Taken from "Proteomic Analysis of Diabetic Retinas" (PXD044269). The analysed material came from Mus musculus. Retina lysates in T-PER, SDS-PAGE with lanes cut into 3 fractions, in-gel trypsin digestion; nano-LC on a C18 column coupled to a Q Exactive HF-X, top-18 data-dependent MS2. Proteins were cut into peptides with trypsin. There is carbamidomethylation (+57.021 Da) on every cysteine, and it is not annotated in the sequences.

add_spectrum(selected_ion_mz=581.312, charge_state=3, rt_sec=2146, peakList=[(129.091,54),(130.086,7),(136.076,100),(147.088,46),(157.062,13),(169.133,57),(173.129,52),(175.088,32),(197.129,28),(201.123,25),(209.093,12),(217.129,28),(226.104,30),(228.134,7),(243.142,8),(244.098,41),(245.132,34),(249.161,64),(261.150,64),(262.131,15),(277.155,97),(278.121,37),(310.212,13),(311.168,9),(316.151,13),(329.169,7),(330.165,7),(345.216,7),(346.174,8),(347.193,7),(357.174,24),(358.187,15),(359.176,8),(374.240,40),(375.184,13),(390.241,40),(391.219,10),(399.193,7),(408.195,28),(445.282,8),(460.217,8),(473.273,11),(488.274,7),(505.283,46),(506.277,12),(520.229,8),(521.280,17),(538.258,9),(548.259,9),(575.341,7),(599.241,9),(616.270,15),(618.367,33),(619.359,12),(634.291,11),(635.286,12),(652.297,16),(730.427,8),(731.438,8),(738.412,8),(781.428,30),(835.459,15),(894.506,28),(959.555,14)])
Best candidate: SSSIYNPVIYIMLNK, probability 99%
Chemical formula: C80H128N18O23S
Monoisotopic mass: 1740.9120 Da
Backbone bonds with an ion: 8 of 14
Protein match: Rhodopsin (Rho, P15409)
Neutral mass: 1740.914 Da
Marked peaks:
136.076 → imm. Y
505.283 → y4
374.240 → y3
390.241 → int. IYI
618.367 → y5
781.428 → y6
894.506 → y7
408.195 → int. YIM
357.174 → b4-18
521.280 → int. IYIM
652.297 → b6
310.212 → int. PVI
157.062 → b2-18
375.184 → b4
634.291 → b6-18
391.219 → y6^2
538.258 → b5
359.176 → int. MLN
130.086 → y1-17
347.193 → a4